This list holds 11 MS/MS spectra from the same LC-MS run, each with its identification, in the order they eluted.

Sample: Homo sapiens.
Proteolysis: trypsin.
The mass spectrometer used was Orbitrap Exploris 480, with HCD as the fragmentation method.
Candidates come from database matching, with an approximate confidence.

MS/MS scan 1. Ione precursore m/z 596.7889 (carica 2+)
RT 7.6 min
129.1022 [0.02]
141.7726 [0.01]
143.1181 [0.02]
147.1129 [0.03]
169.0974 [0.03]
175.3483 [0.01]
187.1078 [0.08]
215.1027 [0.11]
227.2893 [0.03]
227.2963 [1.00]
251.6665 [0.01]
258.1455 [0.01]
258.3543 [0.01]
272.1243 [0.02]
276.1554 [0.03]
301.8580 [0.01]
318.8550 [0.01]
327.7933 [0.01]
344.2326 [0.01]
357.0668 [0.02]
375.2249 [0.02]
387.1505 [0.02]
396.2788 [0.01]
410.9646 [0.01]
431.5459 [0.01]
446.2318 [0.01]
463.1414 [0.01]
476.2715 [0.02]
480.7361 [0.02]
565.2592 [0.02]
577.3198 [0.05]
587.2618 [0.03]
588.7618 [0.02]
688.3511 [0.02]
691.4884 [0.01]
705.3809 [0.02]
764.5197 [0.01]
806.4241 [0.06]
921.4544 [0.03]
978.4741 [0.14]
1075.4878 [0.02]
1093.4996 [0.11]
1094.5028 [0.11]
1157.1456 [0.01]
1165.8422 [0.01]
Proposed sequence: VDGDTQTTVEK - 0.99
Modified residues: none | Elemental formula: C48H81N13O22 | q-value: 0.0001 | Measured neutral mass: 1191.563 Da
Peak assignments:
978.47  y9
215.10  b2
1094.50  y10 13C
1093.50  y10
187.11  a2
806.42  y7
577.32  y5
147.11  y1
276.16  y2
921.45  y8
1075.49  y10-18
476.27  y4
272.12  b3
705.38  y6
480.74  y9-18^2
129.10  y1-18
688.35  y6-17
387.15  b4
375.22  y3
258.15  y2-18

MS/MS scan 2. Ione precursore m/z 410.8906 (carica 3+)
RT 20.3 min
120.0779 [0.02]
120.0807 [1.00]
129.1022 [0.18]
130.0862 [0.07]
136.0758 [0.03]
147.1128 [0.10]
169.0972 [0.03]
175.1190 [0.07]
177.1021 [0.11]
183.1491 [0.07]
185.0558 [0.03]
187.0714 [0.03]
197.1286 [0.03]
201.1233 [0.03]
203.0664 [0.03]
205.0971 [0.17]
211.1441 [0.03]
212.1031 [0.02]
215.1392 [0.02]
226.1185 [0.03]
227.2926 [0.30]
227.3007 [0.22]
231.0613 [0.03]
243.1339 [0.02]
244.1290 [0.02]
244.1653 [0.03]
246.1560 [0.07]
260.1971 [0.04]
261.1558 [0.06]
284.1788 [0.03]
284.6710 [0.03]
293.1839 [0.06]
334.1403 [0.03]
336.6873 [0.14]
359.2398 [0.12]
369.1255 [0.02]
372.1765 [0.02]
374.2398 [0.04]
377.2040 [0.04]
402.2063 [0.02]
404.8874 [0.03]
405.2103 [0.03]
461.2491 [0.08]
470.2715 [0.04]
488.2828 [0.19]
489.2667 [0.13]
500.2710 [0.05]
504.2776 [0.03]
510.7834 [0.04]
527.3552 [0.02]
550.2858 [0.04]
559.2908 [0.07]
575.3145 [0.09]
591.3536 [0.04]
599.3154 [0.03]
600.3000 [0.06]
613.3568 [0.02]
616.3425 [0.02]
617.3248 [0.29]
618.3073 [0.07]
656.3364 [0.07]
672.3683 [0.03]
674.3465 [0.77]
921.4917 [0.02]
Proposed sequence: IKEELEDLNK - 0.90
Modified residues: none | Elemental formula: C53H91N13O20 | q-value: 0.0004 | Measured neutral mass: 1229.650 Da
Peak assignments:
129.10  y1-18
489.27  y4
147.11  y1
130.09  y1-17
559.29  y9^2
618.31  y5
600.30  y5-18
261.16  y2
500.27  b4
550.29  y9-18^2
374.24  y3
404.89  parent-18^3
244.13  y2-17
613.36  b5
Likely also present: FGEEIAR (2+), giving y1 175.12, b2 205.10, y2 246.16, b3 334.14, y3 359.24, y4 488.28, y5 617.32, y6 674.35

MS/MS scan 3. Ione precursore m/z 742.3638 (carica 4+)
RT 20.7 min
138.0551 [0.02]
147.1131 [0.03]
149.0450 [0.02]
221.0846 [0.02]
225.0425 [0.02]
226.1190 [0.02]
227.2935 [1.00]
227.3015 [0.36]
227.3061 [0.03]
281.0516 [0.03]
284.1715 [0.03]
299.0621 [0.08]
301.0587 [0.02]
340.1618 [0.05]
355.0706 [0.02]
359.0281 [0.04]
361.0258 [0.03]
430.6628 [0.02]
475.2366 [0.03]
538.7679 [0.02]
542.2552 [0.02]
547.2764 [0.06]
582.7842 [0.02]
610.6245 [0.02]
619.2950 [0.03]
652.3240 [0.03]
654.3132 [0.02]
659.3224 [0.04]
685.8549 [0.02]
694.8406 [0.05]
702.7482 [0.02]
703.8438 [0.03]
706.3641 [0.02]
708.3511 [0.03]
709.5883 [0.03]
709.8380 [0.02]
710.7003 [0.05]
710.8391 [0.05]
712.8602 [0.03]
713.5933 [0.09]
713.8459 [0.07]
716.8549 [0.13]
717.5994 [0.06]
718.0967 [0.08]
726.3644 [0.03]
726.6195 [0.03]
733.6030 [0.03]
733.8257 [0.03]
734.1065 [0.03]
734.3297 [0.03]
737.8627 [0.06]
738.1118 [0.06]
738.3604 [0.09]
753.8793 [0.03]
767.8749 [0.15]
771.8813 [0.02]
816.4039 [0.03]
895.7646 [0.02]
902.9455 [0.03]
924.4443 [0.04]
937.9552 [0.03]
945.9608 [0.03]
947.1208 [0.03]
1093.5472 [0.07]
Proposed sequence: VPGNFHVSTHSATAQPQNPDM(+15.99)THVIHK - 0.90
Modified residues: oxidation on M21 | Elemental formula: C128H196N40O40S | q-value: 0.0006 | Measured neutral mass: 2965.426 Da
Peak assignments:
767.87  b15^2
716.85  y12^2
738.36  parent-17^4 13C
1093.55  y9
717.60  y26^4
738.11  parent-17^4
547.28  y9^2
737.86  parent-18^4
694.84  b14-18^2
340.16  internal PQN
659.32  b13-18^2
703.84  b14^2
816.40  b16^2
284.17  y2
147.11  y1
726.62  parent-64^4 13C
726.36  parent-64^4
652.32  b6
945.96  y17^2
538.77  b10^2
771.88  y13-18^2

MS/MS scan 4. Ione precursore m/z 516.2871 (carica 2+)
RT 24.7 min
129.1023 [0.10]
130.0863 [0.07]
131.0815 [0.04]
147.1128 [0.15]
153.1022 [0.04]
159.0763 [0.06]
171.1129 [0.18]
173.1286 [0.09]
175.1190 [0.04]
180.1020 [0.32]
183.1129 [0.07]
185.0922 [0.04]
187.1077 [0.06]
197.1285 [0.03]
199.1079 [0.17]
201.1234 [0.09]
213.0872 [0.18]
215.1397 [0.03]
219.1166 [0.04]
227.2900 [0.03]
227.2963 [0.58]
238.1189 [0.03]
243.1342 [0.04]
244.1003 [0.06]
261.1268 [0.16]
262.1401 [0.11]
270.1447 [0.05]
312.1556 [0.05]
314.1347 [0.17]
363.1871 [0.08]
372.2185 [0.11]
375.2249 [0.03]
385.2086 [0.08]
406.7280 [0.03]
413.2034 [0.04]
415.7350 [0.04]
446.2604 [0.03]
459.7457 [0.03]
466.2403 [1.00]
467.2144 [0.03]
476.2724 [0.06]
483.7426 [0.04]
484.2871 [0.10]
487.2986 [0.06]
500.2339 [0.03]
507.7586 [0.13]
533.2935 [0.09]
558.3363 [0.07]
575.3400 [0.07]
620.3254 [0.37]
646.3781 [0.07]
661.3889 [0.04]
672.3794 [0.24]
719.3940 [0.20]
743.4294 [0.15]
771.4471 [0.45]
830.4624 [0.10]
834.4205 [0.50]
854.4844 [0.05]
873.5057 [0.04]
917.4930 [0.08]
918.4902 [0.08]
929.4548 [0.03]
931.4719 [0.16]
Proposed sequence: IM(+15.99)VNAALQR - 0.90
Modified residues: oxidation on M2 | Elemental formula: C43H78N14O13S | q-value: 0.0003 | Measured neutral mass: 1030.560 Da
Peak assignments:
771.45  y7
672.38  y6
261.13  b2
484.29  parent-64^2
918.49  y8
558.34  y5
487.30  y4
854.48  y8-64
175.12  y1
197.13  b2-64
459.75  y8^2

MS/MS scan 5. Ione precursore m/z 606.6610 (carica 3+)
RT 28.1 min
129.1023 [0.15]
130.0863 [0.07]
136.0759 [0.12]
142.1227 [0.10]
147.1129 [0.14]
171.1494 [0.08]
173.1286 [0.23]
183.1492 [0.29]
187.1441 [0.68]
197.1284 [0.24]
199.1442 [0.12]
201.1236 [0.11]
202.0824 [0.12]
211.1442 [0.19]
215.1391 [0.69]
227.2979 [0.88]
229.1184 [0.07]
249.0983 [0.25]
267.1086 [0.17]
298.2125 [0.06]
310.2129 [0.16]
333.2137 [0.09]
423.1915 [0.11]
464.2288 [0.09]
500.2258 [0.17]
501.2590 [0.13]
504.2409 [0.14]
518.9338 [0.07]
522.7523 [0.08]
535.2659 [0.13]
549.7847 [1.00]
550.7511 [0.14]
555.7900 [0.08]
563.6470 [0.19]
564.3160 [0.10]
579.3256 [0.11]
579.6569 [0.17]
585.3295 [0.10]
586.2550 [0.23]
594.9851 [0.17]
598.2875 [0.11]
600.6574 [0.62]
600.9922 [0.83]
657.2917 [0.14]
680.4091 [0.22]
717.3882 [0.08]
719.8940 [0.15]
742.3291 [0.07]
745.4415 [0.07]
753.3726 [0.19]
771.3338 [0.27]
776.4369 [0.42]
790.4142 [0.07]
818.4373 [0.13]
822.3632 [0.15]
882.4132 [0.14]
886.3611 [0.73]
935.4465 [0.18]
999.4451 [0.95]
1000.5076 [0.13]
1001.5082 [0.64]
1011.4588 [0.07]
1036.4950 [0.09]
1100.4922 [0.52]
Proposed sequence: EHLDRLM(+15.99)NLPLHSVK - 0.90
Modified residues: oxidation on M7 | Elemental formula: C79H132N24O23S | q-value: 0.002 | Measured neutral mass: 1816.961 Da
Peak assignments:
600.99  parent-18^3 13C
600.66  parent-18^3
776.44  y13^2
249.10  b2-18
680.41  y6
563.65  y14^3
267.11  b2
719.89  y12^2
129.10  y1-18
504.24  b8-18^2
147.11  y1
585.33  parent-64^3
333.21  y3
130.09  y1-17
Likely also present: NSEEFAAAMSR (2+), giving b2 202.08, y4 464.23, y5 535.27, y7 753.37, y8 882.41, y9 1011.46

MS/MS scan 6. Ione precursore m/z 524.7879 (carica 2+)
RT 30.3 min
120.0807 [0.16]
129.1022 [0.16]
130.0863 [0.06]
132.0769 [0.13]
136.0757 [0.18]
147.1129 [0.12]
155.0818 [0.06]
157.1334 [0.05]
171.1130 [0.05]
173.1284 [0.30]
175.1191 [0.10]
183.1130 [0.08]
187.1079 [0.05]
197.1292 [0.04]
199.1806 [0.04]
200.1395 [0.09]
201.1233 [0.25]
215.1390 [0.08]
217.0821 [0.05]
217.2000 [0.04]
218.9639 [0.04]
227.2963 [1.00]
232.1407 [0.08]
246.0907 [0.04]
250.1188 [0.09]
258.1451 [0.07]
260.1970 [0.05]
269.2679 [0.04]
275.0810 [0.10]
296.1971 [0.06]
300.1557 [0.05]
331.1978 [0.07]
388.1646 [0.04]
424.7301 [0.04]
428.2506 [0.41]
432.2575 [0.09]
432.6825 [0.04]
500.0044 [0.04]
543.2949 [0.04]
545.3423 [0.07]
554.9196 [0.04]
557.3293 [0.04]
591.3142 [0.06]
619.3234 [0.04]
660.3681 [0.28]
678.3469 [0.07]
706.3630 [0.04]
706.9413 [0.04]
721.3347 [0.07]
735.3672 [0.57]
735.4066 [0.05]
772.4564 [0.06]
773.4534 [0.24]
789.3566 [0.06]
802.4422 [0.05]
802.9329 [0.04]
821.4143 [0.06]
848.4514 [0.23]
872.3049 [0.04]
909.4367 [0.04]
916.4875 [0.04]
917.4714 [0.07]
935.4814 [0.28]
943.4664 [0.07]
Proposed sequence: ISIGSYPPSK - 0.99
Modified residues: none | Elemental formula: C48H77N11O15 | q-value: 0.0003 | Measured neutral mass: 1047.561 Da
Peak assignments:
735.37  y7
428.25  y4
173.13  a2
935.48  y9
201.12  b2
848.45  y8
136.08  imm. Y
129.10  y1-18
147.11  y1
183.11  b2-18
258.15  internal SIG
917.47  y9-18
331.20  y3
678.35  y6
130.09  y1-17
591.31  y5
296.20  b3-18
424.73  y8^2

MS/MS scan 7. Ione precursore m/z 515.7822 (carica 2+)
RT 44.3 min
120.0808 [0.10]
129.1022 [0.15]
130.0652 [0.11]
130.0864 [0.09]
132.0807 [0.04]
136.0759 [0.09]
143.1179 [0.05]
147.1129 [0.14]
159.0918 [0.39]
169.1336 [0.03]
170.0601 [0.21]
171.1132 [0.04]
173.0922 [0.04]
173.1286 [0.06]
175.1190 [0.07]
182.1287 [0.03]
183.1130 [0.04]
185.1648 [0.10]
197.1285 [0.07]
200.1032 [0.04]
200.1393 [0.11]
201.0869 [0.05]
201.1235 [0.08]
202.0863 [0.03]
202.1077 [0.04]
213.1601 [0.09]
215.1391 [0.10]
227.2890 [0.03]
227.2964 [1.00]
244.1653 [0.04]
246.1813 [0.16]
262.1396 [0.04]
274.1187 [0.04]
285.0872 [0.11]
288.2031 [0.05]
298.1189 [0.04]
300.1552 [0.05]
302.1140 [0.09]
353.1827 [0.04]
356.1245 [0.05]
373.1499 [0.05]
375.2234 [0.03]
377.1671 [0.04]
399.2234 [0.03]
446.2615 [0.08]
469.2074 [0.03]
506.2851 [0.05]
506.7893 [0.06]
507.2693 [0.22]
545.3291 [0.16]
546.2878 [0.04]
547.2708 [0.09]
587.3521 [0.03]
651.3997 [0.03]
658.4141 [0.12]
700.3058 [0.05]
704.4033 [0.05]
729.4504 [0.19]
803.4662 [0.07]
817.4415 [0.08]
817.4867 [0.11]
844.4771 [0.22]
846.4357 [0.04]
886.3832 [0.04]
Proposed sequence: WDAIVAEVK - 0.99
Modified residues: none | Elemental formula: C48H75N11O14 | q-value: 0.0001 | Measured neutral mass: 1029.550 Da
Peak assignments:
159.09  imm. W
844.48  y8
507.27  parent-17^2
729.45  y7
246.18  y2
545.33  y5
129.10  y1-18
147.11  y1
658.41  y6
302.11  b2
130.09  y1-17
446.26  y4
373.15  b3
300.16  internal DAI
274.12  a2
399.22  internal DAIV
375.22  y3

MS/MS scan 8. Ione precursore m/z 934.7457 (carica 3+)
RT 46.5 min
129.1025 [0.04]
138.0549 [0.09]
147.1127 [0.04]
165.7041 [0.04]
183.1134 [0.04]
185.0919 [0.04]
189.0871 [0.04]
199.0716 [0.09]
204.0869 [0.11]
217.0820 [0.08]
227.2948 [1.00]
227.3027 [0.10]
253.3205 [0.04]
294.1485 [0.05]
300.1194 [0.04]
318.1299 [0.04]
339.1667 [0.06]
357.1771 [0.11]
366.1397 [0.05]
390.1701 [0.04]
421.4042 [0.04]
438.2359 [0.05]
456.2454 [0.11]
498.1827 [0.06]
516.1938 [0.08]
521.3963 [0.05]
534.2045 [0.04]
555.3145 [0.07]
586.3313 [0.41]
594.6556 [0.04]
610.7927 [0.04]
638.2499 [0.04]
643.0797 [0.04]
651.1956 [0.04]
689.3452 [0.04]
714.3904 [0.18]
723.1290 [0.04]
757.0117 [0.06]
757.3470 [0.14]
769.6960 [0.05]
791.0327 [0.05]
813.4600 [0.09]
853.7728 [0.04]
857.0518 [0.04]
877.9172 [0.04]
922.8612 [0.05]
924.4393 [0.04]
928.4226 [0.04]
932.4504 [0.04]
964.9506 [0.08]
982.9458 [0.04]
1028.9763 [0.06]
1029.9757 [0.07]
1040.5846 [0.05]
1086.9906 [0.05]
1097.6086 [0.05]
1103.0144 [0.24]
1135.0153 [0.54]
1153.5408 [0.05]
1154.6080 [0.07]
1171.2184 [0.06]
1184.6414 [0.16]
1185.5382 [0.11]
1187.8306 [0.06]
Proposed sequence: ESSETPDQFMTADETRNLQNVDM(+15.99)K - 0.85; or ESSETPDQFM(+15.99)TADETRNLQNVDMK - 0.05
The peaks do not settle the modification site.
Modified residues: oxidation on M23 | Elemental formula: C113H180N32O47S2 | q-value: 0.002 | Measured neutral mass: 2801.215 Da
Peak assignments, assuming the first:
1135.02  y19^2
1103.01  y19-64^2
1185.54  y20^2
199.07  b2-18
217.08  b2
516.19  b5-18
964.95  y16^2
1028.98  y17^2
1153.54  y20-64^2
294.15  y2
300.12  internal SET-18
129.10  y1-18
189.09  a2
147.11  y1
318.13  internal SET
534.20  b5

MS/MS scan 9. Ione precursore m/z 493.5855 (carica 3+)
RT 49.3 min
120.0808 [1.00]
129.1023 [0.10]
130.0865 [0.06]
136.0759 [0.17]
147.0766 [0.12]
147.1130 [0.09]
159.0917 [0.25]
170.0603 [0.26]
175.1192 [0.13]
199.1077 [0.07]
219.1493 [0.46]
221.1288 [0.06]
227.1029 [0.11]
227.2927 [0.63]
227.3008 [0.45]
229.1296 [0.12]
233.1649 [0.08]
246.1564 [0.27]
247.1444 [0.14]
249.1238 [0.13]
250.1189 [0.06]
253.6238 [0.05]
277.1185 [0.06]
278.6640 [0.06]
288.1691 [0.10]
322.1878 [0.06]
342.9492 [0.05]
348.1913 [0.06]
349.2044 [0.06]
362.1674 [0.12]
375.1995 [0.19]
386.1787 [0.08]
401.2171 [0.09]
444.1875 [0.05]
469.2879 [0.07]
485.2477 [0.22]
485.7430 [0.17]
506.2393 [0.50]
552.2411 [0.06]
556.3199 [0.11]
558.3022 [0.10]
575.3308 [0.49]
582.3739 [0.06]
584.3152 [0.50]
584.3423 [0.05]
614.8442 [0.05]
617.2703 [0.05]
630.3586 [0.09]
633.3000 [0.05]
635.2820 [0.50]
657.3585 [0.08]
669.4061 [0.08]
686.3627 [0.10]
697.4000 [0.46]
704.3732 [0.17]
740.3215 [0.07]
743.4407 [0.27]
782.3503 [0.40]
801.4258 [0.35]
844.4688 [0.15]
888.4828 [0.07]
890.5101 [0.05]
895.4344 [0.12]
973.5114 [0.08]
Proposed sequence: DNRVVLFEMEAR - 0.99
Modified residues: none | Elemental formula: C63H103N19O20S | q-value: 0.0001 | Measured neutral mass: 1477.735 Da
Peak assignments:
120.08  imm. F
584.32  b5
635.28  y5
506.24  y4
697.40  b6
782.35  y6
246.16  y2
485.25  b4
375.20  y3
844.47  b7
175.12  y1
249.12  internal FE-28
229.13  y2-17
895.43  y7
556.32  a5
973.51  b8
386.18  b3
669.41  a6
469.29  internal NRVV
277.12  internal FE
349.20  b6^2
253.62  y4^2
617.27  y5-18

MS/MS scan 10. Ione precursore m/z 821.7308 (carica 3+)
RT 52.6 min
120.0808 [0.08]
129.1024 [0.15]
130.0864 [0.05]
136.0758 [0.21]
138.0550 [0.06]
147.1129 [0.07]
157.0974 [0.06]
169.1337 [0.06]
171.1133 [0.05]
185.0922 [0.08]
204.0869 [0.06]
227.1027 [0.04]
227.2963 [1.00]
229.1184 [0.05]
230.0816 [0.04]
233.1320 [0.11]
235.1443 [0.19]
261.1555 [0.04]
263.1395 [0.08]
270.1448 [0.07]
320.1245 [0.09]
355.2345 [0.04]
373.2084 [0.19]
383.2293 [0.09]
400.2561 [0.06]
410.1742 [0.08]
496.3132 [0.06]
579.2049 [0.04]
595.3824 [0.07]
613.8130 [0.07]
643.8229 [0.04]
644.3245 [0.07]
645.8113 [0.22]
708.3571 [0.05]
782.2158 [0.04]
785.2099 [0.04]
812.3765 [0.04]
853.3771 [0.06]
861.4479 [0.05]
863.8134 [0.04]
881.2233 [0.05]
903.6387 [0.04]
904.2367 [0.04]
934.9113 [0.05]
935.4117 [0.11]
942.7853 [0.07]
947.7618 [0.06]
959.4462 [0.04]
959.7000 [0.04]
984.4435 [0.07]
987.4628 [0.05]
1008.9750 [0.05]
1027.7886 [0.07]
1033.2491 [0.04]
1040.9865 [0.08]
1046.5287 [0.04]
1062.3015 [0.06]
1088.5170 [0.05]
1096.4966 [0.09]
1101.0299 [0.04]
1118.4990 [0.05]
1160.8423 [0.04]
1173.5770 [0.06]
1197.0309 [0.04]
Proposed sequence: TPALIVYGDQDPM(+15.99)GQTSFEHLK - 0.90
Modified residues: oxidation on M13 | Elemental formula: C109H167N27O36S | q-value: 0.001 | Measured neutral mass: 2462.171 Da
Peak assignments:
645.81  y11^2
136.08  imm. Y
129.10  y1-18
935.41  y16^2 13C
383.23  b4
1040.99  y18^2
120.08  imm. F
984.44  y17^2
147.11  y1
595.38  b6
613.81  y11-64^2
270.14  b3
496.31  b5
853.38  y15^2
1173.58  b11
934.91  y16^2
861.45  y7
171.11  a2
1088.52  y19-18^2
130.09  y1-17
355.23  a4
1046.53  y9

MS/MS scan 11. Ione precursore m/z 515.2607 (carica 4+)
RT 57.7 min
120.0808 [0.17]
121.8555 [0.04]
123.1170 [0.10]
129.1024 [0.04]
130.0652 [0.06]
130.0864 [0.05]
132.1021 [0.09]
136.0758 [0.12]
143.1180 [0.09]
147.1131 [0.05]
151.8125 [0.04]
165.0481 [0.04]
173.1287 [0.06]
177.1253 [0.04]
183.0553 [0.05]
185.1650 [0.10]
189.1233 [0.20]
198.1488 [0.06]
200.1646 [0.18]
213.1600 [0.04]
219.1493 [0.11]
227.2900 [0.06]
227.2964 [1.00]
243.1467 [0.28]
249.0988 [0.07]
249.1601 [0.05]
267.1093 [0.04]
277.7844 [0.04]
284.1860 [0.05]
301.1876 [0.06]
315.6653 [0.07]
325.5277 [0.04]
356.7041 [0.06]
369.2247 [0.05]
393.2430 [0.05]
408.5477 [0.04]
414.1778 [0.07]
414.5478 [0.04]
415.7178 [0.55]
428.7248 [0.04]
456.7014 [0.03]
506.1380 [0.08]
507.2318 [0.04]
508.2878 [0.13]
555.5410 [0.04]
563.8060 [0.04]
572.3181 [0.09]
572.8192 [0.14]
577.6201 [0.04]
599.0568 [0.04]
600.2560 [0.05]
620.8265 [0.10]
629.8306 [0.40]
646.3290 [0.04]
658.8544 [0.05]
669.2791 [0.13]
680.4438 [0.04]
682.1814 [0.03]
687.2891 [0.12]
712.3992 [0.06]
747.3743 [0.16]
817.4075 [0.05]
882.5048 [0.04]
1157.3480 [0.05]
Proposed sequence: EHFWSIDQTEFRIPPR - 0.99
Modified residues: none | Elemental formula: C95H136N26O26 | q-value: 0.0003 | Measured neutral mass: 2057.014 Da
Peak assignments:
629.83  y10^2
120.08  imm. F
508.29  y8^2
669.28  b5-18
687.29  b5
620.83  y10-18^2
572.32  y9^2
249.10  b2-18
414.18  b3
393.24  y6^2
369.22  y3
600.26  b4
563.81  y9-17^2
267.11  b2